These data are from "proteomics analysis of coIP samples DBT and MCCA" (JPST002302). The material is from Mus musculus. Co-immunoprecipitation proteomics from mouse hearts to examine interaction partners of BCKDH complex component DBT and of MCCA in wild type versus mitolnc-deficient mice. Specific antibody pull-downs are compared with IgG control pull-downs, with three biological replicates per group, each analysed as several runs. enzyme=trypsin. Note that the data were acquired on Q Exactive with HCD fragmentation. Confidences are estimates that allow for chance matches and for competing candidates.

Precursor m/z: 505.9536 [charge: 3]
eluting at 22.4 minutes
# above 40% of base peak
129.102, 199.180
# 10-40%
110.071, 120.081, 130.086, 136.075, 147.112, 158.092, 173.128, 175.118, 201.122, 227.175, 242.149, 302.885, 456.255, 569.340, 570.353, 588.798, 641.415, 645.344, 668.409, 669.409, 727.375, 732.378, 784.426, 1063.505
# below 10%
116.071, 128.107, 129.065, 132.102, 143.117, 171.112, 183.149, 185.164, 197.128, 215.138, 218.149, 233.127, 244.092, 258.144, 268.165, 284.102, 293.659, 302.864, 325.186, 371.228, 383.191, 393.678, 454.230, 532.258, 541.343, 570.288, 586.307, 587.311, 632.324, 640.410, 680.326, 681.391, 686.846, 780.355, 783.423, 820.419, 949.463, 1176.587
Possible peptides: no reliable match
Measured neutral mass: 1514.839 Da